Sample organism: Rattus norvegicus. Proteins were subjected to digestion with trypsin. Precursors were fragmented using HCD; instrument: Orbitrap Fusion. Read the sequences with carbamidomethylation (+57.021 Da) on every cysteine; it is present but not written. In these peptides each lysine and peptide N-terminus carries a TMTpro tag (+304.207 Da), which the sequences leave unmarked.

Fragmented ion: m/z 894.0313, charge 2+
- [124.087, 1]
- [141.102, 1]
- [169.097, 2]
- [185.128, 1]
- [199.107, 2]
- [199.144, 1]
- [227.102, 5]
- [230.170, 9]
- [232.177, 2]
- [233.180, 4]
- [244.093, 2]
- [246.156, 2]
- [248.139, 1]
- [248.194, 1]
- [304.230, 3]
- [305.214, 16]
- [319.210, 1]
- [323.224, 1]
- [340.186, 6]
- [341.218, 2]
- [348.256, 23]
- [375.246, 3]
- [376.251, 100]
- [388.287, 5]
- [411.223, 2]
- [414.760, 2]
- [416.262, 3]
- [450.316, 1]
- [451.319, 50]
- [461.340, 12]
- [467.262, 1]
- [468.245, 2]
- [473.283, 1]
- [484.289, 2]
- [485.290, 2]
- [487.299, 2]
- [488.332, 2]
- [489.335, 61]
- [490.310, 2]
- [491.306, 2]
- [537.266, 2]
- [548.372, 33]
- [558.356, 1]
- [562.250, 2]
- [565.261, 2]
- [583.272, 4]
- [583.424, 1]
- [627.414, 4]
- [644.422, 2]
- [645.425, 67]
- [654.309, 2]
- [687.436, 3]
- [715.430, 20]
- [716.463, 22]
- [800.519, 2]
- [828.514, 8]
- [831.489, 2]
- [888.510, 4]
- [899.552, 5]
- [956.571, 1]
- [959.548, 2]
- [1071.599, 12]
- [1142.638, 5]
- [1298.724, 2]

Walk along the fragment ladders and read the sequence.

Since the precursor at m/z 894.0313 has charge 2+, its neutral mass is 1786.048 Da.

From the C-terminus, the y series, with water plus one proton (19.018) as its origin:
y1 451.319: +432.301 = K(+304.21)
y2 548.372: +97.053 = P
y3 645.425: +97.053 = P
y4 716.463: +71.038 = A
y5 831.489: +115.026 = D
y6 888.510: +57.021 = G
y7 959.548: +71.038 = A
y 1298.724: +339.176 = an unread stretch
End of the y ladder to MH+: 488.33 = a gap, perhaps A + L/I, after taking off the terminal +304.21

b series from the N-terminal end, starting value H+ (1.007):
b1 376.251: +375.244 = A with the terminal +304.21
b2 489.335: +113.084 = L/I
b4 715.430: +226.095 = a gap, perhaps E + P
b5 828.514: +113.084 = L/I
b6 899.552: +71.038 = A
b7 956.571: +57.019 = G
b8 1071.599: +115.028 = D
b9 1142.638: +71.039 = A
What remains between the final b ion and the whole peptide (MH+, less water)? 626.41 = an unread stretch

Partial sequence: AL(226.095 Da)LAGDAPPK. L = Leu or Ile.

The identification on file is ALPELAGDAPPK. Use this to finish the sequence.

PE weighs 226.095, for the gap of 226.095.
Total: 1786.049 Da calculated, 1786.048 Da from the precursor.

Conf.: 0.99
Ion assignments: b1 376.251 | y3 645.425 | b2 489.335 | y1 451.319 | y2 548.372 | a1 348.256 | y4 716.463 | b4 715.430 | whole tag 305.214 | b8 1071.599 | a2 461.340 | b5 828.514 | int LPE 340.186 | int PE 227.102 | b9 1142.638 | b6 899.552 | int PELAGD 583.272 | y6 888.510 | y3-18 627.414 | a4 687.436 | y7 959.548 | a5 800.519 | int PELA 411.223 | int AGD 244.093 | y5 831.489 | int PE-28 199.107 | int AP 169.097 | int PELAG 468.245 | y10 1298.724 | b7 956.571 | int LA 185.128 | int AP-28 141.102